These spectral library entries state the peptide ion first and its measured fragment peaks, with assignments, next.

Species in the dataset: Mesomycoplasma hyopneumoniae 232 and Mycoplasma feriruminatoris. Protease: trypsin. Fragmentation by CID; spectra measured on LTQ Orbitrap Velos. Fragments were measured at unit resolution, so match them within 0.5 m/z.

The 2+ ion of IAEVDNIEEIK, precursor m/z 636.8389
314.19 10 b3
372.31 13 y3-NH3
389.30 9 y3
518.40 25 y4
523.34 9
532.30 9
537.92 18
544.91 14 y9++
553.34 13
556.86 25
562.09 8
565.30 19
566.83 11
570.52 10
571.49 13
572.59 8
578.23 15
579.99 55
581.09 17
586.61 13
587.27 12
591.48 13
597.31 14
600.20 100
601.52 15
605.67 16
606.45 33
607.39 21
608.62 9
745.48 17 y6
860.51 54 y7
861.51 18 y7 isotope
937.43 21
938.51 22
959.51 37 y8
960.58 17 y8 isotope
995.42 22
1088.60 46 y9
1089.63 15 y9 isotope
1159.66 10 y10
ID confidence: 99%

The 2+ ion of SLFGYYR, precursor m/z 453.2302
173.04 21 a2
200.24 1
201.07 17 b2
211.05 3
228.08 24
229.07 5
262.12 2
296.23 2
303.16 6
338.28 4 y2
339.25 2
341.23 12
342.19 4
348.18 8 b3
353.16 26 y5++
393.27 2
405.07 2
409.92 2 y6++
414.70 2
421.26 3
422.35 2
423.32 1
466.25 6
467.29 3
501.24 6 y3
558.27 33 y4
559.34 3 y4 isotope
563.27 34
564.28 26
565.35 6
568.39 2
642.36 2
644.22 2
676.38 16
677.38 20
678.37 4
705.35 100 y5
706.35 10 y5 isotope
790.46 2
791.38 2
ID confidence: 99%

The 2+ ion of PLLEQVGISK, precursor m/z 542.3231
183.11 23 a2
211.13 25 b2
234.18 8 y2
324.31 9 b3
404.27 16 y4
429.26 5
445.34 3
453.35 12 b4
468.31 4
470.37 3
493.80 4 y9++
496.50 3
499.01 5
503.41 12 y5
504.40 3 y5 isotope
506.41 4
507.25 5
508.16 4
509.54 6
510.68 3
511.41 3
512.51 5
514.33 7
515.42 5
581.44 6 b5
614.54 11
631.44 19 y6
632.51 5 y6 isotope
680.43 10 b6
737.56 5 b7
742.55 5 y7-H2O
760.49 44 y7
761.49 17 y7 isotope
850.62 8 b8
851.58 4 b8 isotope
856.60 3 y8-NH3
873.61 100 y8
874.59 42 y8 isotope
986.64 17 y9
987.66 7 y9 isotope
ID confidence: 99%

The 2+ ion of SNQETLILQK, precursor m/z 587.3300
249.14 10
258.06 8 y2-NH3
277.12 18
311.08 100
388.21 37 y3
395.17 18
410.27 9
414.55 12
416.15 8
428.22 13
440.18 27
442.26 8 b4-NH3
456.23 42
459.23 9 b4
477.92 38 y8-H2O++
486.72 12 y8++
493.34 9
501.31 38 y4
502.30 9 y4 isotope
503.24 7
524.91 8
525.90 9
535.23 7
542.30 8 b5-H2O
543.63 9
551.28 8
552.26 7
560.39 13
614.39 15 y5
638.29 7
655.26 8 b6-H2O
673.33 8 b6
715.49 40 y6
716.42 10 y6 isotope
769.38 14 b7-NH3
786.40 18 b7
787.55 14
844.50 34 y7
845.54 12 y7 isotope
972.57 17 y8
ID confidence: 99%